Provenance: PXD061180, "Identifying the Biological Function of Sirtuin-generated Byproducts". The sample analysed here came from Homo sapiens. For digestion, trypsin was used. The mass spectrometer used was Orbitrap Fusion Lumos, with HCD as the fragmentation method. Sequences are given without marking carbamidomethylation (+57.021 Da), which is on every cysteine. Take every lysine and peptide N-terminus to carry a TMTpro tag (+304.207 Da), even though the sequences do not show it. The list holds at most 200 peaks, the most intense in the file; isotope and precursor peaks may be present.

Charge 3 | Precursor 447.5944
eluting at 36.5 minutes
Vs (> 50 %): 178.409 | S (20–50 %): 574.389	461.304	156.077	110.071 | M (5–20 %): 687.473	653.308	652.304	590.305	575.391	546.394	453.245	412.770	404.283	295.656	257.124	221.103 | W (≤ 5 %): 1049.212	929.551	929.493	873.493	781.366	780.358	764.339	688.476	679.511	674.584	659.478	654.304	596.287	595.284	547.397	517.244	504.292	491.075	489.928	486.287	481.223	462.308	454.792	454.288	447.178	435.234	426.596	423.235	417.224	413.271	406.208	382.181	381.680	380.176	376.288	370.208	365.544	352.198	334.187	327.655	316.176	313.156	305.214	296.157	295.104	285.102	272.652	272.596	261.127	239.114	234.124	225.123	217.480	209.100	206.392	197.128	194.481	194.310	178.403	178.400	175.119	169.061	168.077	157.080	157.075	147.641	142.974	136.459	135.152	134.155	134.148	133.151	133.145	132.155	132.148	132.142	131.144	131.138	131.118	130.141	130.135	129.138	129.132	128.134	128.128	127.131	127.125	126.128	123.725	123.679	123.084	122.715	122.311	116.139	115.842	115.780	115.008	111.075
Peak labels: imm. H = 110.07; imm. H+i = 111.08; reporter = 126.13; reporter = 127.13; reporter = 127.13; reporter = 128.13; reporter = 128.13; reporter = 129.13; reporter = 129.14; reporter = 130.14; reporter = 130.14; reporter = 131.14; reporter = 131.14; reporter = 132.14; reporter = 132.15; reporter = 133.15; reporter = 133.15; reporter = 134.15; reporter = 134.16; reporter = 135.15; y1 = 156.08; y1+i = 157.08; y2-18 = 239.11; y2 = 257.12; M(+15.99)L internal = 261.13; HM(+15.99) internal = 285.10; y5-64^2 = 295.66; y5-64^2+i = 296.16; cleaved tag = 305.21; y5^2 = 327.66; y3-18 = 352.20; y3 = 370.21; a1 = 376.29; b1 = 404.28; b5^2 = 412.77; b5^2+i = 413.27; y4-64 = 453.25; b2 = 461.30; b2+i = 462.31; b6^2 = 486.29; y4 = 517.24; a3 = 546.39; a3+i = 547.40; b3 = 574.39; b3+i = 575.39; y5-64 = 590.31; a4 = 659.48; b4 = 687.47; b4+i = 688.48; y8-64 = 873.49
Candidate: VGLIHM(+15.99)LTH (0.99)
Formula: C54[13C]7H102N14[15N]2O15S
Monoisotopic mass: 1339.7607 Da
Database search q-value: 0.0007
From protein: Chitinase domain-containing protein 1 (CHID1, Q9BWS9)
Position in protein: 203-211